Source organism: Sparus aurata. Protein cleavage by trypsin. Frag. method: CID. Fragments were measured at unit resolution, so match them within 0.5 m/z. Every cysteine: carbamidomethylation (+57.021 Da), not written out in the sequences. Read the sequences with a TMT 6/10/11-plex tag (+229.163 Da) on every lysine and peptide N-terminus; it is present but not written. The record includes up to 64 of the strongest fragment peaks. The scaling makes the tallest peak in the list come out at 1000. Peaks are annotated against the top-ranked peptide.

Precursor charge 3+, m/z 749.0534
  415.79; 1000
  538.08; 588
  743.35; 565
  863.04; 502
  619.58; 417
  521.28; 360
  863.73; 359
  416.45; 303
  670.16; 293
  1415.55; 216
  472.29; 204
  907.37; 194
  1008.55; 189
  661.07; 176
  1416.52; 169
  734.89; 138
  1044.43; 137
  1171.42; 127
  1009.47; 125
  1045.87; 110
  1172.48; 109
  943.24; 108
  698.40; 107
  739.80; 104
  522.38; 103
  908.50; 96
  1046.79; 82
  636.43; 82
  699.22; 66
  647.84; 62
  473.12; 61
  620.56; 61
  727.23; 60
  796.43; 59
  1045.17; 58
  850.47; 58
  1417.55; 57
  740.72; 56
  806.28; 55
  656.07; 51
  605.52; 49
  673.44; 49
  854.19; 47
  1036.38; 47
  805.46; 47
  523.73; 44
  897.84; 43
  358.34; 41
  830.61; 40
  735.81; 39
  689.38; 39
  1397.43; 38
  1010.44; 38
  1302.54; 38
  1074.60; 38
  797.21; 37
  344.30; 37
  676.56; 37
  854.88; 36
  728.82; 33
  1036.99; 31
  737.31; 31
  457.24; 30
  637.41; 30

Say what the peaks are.
| m/z | ion |
|---|---|
| 521.28 | y(3) +CWR |
| 636.43 | y(4) +D |
| 850.47 | y(6) +TI |
| 907.37 | y(7) +G |
| 1008.55 | y(8) +T |
| 1171.42 | y(9) +Y |
| 1302.54 | y(10) +M |
| 1415.55 | y(11) +I |
| 358.34 | b(3)^2 +KGA |
| 830.61 | b(4) +D |
| 415.79 | b(4)^2 |
| 472.29 | b(5)^2 +I |
| 1074.60 | b(6) +M |
| 538.08 | b(6)^2 |
| 619.58 | b(7)^2 +Y |
| 670.16 | b(8)^2 +T |
| 805.46 | b(11)^2 +GTI |
| 863.04 | b(12)^2 +D |
| 943.24 | b(13)^2 +C |
| 661.07 | b(8)-18^2 |
| 689.38 | b(9)-18^2 |
| 739.80 | b(10)-18^2 |
| 796.43 | b(11)-18^2 |
| 698.40 | b(9)^2 or b(3)-17 |
| 743.35 | precursor-18^3 |
| 522.38 | y(3) 13C |
| 637.41 | y(4) 13C |
| 908.50 | y(7) 13C |
| 1009.47 | y(8) 13C |
| 1172.48 | y(9) 13C |
| 1416.52 | y(11) 13C |

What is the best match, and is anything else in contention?
KGADIMYTGTIDCWR, probability 99%